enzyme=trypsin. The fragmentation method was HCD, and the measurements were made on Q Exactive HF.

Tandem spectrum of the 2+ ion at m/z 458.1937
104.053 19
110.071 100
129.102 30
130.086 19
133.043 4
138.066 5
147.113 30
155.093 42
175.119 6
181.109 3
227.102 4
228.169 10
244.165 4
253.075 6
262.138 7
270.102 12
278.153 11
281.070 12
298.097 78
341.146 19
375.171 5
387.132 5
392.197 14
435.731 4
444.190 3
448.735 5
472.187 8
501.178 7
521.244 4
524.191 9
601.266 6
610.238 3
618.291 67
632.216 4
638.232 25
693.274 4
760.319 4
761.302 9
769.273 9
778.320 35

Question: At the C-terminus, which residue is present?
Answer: Lysine, symbol K.

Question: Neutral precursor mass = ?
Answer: With 1.00728 as the proton mass, (m/z − 1.00728) × 2 = 914.373 Da.

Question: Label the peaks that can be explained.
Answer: y(1) +K (147.113); y(2) +M (278.153); y(3) +N (392.197); y(5) +PE (618.291); y(6) +C[+57.0215] (778.320); b(2) +HC[+57.0215] (298.097); b(4) +PE (524.191); b(5) +N (638.232); b(6) +M (769.273); y(1)-18 (129.102); y(1)-17 (130.086); y(3)-17 (375.171); y(5)-17 (601.266); y(6)-17 (761.302); a(2) (270.102); a(5) (610.238); int. PE (227.102); int. PEN (341.146); int. C[+57.0215]PE (387.132); int. PENM (472.187); int. C[+57.0215]PEN (501.178); immonium M (104.053); immonium H (110.071); immonium C(cam) (133.043)

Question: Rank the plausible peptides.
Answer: HC[+57.0215]PENMK
Confidence in the match: secure, 99%
Competing matches: none

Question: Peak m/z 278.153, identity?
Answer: The peak at m/z 278.153 comes from y(2), that is, the last 2 residues (MK), charge 1+.

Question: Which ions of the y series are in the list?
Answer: y1, y2, y3, y5 and y6.

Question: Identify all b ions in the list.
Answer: b2, b4, b5 and b6.